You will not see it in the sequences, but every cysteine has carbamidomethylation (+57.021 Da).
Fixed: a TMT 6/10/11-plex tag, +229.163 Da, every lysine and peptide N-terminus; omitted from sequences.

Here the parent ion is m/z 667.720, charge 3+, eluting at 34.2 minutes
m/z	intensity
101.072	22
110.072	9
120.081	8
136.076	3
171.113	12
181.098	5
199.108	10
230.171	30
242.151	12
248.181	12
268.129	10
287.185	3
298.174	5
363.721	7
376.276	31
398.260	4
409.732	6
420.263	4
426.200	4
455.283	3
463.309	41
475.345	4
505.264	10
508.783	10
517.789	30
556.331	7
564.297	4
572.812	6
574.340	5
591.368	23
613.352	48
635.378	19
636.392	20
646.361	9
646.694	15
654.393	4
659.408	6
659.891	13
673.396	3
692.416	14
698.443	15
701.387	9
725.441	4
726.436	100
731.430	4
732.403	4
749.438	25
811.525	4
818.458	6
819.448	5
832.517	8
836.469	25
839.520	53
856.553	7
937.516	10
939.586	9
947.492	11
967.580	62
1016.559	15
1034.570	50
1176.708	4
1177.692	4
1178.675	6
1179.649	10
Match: PAGTGLLQPTSGTQSK [99%]
Modifications: only the fixed ones
Molecular formula: C81[13C]8H151N21[15N]2O28
Explained intensity: 75%
Bond coverage: 14 of 15
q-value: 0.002
Protein match: Replication protein A subunit (Rpa1, Q7TP21)
Protein's organism: Rattus norvegicus
Neutral mass: 2000.138 Da
Labelled peaks:
101.072	22	imm. Q
110.072	9	unknown
120.081	8	unknown
136.076	3	unknown
171.113	12	GL internal
181.098	5	PT-H2O internal
199.108	10	PT internal
230.171	30	cleaved tag
242.151	12	LQ internal
248.181	12	unknown
268.129	10	unknown
287.185	3	y3-H2O++
298.174	5	unknown
363.721	7	unknown
376.276	31	y1
398.260	4	b2
409.732	6	y6-H2O++
420.263	4	unknown
426.200	4	unknown
455.283	3	b3
463.309	41	y2
475.345	4	unknown
505.264	10	unknown
508.783	10	y8-H2O++
517.789	30	y8++
556.331	7	b4
564.297	4	unknown
572.812	6	y9-H2O++
574.340	5	y3-NH3
591.368	23	y3
613.352	48	b5
635.378	19	unknown
636.392	20	unknown
646.361	9	unknown
646.694	15	unknown
654.393	4	unknown
659.408	6	unknown
659.891	13	unknown
673.396	3	unknown
692.416	14	y4
698.443	15	a6
701.387	9	unknown
725.441	4	unknown
726.436	100	b6
731.430	4	y5-H2O
732.403	4	y5-NH3
749.438	25	y5
811.525	4	a7
818.458	6	y6-H2O
819.448	5	y6-NH3
832.517	8	unknown
836.469	25	y6
839.520	53	b7
856.553	7	unknown
937.516	10	y7
939.586	9	a8
947.492	11	unknown
967.580	62	b8
1016.559	15	y8-H2O
1034.570	50	y8
1176.708	4	unknown
1177.692	4	unknown
1178.675	6	unknown
1179.649	10	unknown

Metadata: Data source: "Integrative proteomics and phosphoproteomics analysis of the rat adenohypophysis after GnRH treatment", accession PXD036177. Organism(s): Rattus norvegicus. Conditions of this sample: material: adenohypophysis; multiplexed conditions: negative control and GnRH (gonadorelin) treated. Cleavage enzyme: trypsin. The measurements used Q Exactive HF as the mass spectrometer and HCD for fragmentation.